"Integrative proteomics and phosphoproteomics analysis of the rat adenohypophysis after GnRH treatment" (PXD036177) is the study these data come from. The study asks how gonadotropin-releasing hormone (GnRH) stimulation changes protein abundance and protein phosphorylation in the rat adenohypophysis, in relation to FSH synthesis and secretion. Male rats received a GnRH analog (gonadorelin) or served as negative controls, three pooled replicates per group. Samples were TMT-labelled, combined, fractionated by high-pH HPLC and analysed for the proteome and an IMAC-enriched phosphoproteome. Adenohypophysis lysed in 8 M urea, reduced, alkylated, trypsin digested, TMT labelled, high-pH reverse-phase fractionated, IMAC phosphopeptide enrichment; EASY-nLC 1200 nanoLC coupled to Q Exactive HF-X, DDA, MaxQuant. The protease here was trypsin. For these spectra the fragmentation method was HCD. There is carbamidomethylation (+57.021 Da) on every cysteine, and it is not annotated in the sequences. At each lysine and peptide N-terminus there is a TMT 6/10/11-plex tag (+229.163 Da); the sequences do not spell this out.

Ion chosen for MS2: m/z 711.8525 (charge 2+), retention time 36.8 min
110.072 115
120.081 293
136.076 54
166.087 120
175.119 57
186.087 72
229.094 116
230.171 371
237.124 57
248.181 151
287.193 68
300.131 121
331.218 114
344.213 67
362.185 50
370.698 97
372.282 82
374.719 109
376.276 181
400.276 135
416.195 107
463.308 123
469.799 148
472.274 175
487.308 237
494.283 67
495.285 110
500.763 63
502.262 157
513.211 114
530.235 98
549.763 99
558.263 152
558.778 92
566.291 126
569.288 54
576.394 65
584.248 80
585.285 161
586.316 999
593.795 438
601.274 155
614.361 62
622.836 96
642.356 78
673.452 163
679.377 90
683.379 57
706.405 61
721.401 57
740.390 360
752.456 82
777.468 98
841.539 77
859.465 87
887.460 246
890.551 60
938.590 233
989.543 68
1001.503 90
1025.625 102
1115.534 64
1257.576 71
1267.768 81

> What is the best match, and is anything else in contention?
  NQNPGFNNAAF, very high, 99%

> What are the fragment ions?
120.081 -> imm(F), 166.087 -> y1, 230.171 -> tag ion, 237.124 -> y2, 300.131 -> int. NNA, 344.213 -> b1, 416.195 -> int. NPGF, 472.274 -> b2, 530.235 -> int. PGFNN, 569.288 -> b3-NH3, 586.316 -> b3, 601.274 -> int. PGFNNA, 740.390 -> b5, 859.465 -> a6, 887.460 -> b6, 1001.503 -> b7

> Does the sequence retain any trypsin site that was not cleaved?
No site was missed.